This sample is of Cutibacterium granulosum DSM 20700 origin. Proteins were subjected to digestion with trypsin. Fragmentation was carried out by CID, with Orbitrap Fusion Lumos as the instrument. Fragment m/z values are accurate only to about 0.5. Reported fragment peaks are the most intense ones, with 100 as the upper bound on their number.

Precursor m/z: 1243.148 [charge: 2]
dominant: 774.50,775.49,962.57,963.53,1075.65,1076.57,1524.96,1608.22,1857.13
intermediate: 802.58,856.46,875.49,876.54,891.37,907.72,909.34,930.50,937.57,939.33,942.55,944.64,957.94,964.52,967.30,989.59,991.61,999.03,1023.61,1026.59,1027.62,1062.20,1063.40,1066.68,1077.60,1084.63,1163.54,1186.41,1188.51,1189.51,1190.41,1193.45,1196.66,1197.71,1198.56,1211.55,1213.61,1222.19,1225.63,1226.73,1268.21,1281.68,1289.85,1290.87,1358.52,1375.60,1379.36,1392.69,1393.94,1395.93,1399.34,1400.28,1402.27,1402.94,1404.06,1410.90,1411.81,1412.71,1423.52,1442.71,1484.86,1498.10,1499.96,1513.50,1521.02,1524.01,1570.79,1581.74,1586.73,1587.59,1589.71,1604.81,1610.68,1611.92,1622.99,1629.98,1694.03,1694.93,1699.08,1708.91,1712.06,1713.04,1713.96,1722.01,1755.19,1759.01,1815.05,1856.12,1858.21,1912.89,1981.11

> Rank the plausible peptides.
AMVEAGAPENLITIISTPSVENTK - 99%

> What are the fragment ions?
* 774.50 = y7
* 775.49 = y7 M+1
* 856.46 = b9
* 875.49 = y8
* 876.54 = y8 M+1
* 942.55 = a10
* 962.57 = y9
* 963.53 = y9 M+1
* 1075.65 = y10
* 1076.57 = y10 M+1
* 1196.66 = b12
* 1197.71 = b12 M+1
* 1289.85 = y12
* 1290.87 = y12 M+1
* 1402.94 = y13
* 1404.06 = y13 M+1
* 1410.90 = b14
* 1629.98 = y15
* 1694.03 = b17-H2O
* 1694.93 = b17-NH3
* 1712.06 = b17
* 1759.01 = y16
* 1856.12 = y17

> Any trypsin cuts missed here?
There are none.

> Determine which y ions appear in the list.
y7, y8, y9, y10, y12, y13, y15, y16 and y17.

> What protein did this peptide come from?
Aldehyde dehydrogenase (L860_07375, A0A9X5LT57), residues 171 to 194; it is shared, with other genes numbering 1.

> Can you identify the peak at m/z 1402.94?
m/z 1402.94 is due to y13, that is, the last 13 residues (ITIISTPSVENTK), charge 1+.